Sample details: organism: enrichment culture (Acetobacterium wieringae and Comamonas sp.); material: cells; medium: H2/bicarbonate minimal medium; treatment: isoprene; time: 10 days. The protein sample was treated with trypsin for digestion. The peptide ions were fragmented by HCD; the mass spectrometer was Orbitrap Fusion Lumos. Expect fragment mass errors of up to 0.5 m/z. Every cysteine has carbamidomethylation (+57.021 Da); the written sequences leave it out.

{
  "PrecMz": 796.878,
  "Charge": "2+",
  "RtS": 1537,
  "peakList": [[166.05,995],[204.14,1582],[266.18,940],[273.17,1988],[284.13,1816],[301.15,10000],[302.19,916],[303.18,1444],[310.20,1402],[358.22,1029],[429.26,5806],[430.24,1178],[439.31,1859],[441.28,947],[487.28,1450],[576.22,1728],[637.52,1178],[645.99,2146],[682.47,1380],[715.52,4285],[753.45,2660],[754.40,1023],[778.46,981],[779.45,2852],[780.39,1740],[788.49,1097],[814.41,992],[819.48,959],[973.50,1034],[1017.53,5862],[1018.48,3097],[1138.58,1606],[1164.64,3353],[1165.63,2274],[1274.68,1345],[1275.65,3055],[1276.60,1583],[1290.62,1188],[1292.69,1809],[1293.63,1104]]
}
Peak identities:
204.14,y2 +GK
303.18,y3 +V
682.47,y6 +SYE
819.48,y7 +H
1017.53,y9 +PT
1164.64,y10 +F
1292.69,y11 +Q
715.52,y12(2+) +H
301.15,b2 +YH
429.26,b3 +Q
576.22,b4 +F
1290.62,b10
645.99,b10(2+)
1274.68,y11-H2O
1275.65,y11-NH3
284.13,b2-NH3
273.17,a2
430.24,b3 13C
1018.48,y9 13C
1165.63,y10 13C
1276.60,y11-NH3 13C
1293.63,y11 13C
Putative peptide: YHQFPTHSYEVGK
Chance of being right: 99%
Other contenders: none close
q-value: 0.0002
Neutral mass: 1591.741 Da
Residues the ladder does not order: P5-T6, S8-E10, G12-K13